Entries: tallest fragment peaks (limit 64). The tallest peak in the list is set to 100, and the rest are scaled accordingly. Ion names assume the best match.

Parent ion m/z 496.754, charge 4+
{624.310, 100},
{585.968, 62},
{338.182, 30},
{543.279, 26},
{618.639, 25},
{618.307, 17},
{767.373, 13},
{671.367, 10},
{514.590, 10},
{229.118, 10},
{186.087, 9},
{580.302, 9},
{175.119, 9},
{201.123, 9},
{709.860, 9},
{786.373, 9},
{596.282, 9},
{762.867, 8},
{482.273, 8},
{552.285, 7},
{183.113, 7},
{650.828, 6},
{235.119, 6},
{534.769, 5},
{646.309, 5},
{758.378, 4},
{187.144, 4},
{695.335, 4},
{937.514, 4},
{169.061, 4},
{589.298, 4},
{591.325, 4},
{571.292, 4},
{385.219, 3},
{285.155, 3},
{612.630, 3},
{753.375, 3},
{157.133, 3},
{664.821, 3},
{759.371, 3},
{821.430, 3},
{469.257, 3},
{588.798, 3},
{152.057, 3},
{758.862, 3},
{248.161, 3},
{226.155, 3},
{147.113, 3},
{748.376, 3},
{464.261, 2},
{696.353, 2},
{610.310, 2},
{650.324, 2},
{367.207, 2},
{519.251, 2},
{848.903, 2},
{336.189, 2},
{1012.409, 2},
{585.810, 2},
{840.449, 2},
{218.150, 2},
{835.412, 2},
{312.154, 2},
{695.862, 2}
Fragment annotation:
- 175.119: y1 +R
- 338.182: y2 +Y
- 695.335: y5 +DIE
- 543.279: y8^2+ +PHR
- 664.821: y10^2+ +NE
- 514.590: y12^3+ +GR
- 552.285: y13^3+ +I
- 585.968: y14^3+ +T
- 624.310: y15^3+ +D
- 229.118: b2 +ID
- 534.769: y8-NH3^2+
- 762.867: y12-NH3^2+
- 312.154: b3-H2O
- 201.123: a2
- 235.119: internal PH
- 385.219: internal RDI
- 748.376: internal PHRDIE
Candidates, best first:
  IDTIGRNEPHRDIEYR (very strong)
Modifications: none
Molecular formula: C84H134N28O28
Theoretical neutral mass: 1982.9922 Da
Bonds covered: 9 of 15
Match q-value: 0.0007
Taxon: Caulobacter vibrioides
Observed mass: 1982.987 Da
Stretches of unproven order: G5-R6, N7-E8, P9-R11, D12-E14

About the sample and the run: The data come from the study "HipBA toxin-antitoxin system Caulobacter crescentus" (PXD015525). The sample was taken from Caulobacter vibrioides NA1000. Conditions of this sample: strain: NA1000; material: cells; genotype: wild type; time: exponential phase; medium: PYE; extract: SCX fraction, IMAC phosphopeptide enrichment. The protease used was trypsin. Fragmentation was carried out by HCD, with Q Exactive as the instrument.